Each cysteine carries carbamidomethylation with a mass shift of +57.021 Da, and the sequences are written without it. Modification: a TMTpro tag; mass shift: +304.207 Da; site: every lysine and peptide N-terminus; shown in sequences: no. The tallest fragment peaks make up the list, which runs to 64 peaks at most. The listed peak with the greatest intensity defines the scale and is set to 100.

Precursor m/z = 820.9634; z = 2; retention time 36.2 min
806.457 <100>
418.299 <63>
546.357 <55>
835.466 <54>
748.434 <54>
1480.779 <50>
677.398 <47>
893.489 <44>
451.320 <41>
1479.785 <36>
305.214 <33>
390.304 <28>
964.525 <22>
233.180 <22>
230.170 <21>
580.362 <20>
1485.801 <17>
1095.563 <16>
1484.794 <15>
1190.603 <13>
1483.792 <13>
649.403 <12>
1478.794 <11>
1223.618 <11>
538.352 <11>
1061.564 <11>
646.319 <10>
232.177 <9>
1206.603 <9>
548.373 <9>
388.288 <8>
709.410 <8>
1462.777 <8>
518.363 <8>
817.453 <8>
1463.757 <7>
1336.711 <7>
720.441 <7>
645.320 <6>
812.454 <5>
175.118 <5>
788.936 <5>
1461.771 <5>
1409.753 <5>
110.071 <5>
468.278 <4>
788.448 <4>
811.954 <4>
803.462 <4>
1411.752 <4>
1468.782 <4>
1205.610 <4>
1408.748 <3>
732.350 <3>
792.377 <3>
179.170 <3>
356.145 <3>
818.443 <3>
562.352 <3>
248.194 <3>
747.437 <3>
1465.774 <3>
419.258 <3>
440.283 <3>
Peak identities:
  305.214 whole tag
  356.145 PEE internal
  390.304 a1
  418.299 b1
  451.320 y1
  518.363 a2
  546.357 b2
  562.352 y2-H2O
  580.362 y2
  649.403 a3
  677.398 b3
  709.410 y3
  720.441 a4
  748.434 b4
  788.448 y4-H2O
  806.457 y4
  811.954 precursor-H2O(2+)
  812.454 precursor-NH3(2+)
  817.453 b5-H2O
  818.443 b5-NH3
  835.466 b5
  893.489 y5
  964.525 y6
  1061.564 b7
  1095.563 y7
  1190.603 b8
  1205.610 y8-H2O
  1206.603 y8-NH3
  1223.618 y8
Top hit: LQMASPEEK - 99%
Mods: only the fixed ones | Elemental formula: C59[13C]14H123N13[15N]4O22S | Explained intensity: 68% | Backbone bonds with an ion: 8 of 8 | Protein match: PCI domain-containing protein 2 (PCID2, Q5JVF3) | Species: Homo sapiens | Precursor neutral mass: 1639.912 Da | Residues whose order the peaks leave open: none

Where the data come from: Organism of origin: Homo sapiens. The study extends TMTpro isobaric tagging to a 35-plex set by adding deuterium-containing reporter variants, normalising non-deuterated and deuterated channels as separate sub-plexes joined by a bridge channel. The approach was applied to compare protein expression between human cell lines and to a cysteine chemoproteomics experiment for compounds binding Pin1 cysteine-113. The sample: material: cells. The peptides come from proteins digested with trypsin. Fragmentation type: HCD.